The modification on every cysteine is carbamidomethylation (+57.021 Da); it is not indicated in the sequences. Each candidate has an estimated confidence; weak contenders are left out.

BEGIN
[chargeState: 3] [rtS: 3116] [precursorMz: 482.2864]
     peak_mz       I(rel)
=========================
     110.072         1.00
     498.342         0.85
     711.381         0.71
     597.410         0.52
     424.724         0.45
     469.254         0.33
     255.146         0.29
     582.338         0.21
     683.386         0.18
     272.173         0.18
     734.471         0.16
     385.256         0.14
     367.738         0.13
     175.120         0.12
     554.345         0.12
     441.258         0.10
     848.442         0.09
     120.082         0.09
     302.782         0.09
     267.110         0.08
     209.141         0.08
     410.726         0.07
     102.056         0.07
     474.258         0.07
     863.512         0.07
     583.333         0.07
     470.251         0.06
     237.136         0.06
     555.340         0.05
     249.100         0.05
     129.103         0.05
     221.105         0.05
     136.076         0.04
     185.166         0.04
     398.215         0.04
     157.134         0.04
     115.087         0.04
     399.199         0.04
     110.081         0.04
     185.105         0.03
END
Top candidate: [+27.9949]-RVNAIEHVIIPR (prob. 0.75)
Neutral mass: 1443.837 Da
What each peak is: 175.120 [y1]; 272.173 [y2]; 385.256 [y3]; 498.342 [y4]; 597.410 [y5]; 734.471 [y6]; 367.738 [y6(2+)]; 863.512 [y7]; 185.105 [b1]; 398.215 [b3]; 469.254 [b4]; 582.338 [b5]; 711.381 [b6]; 848.442 [b7]; 424.724 [b7(2+)]; 474.258 [b8(2+)]; 255.146 [y2-NH3]; 441.258 [a4]; 554.345 [a5]; 683.386 [a6]; 209.141 [int. HV-CO]; 237.136 [int. HV]; 249.100 [int. EH-H2O]; 267.110 [int. EH]; 102.056 [E immonium]; 110.072 [H immonium]

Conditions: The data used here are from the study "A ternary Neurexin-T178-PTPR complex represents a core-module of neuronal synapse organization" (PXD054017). Species listed for the study: Mus musculus and Rattus norvegicus. The protease used was trypsin. Which fragmentation method? HCD.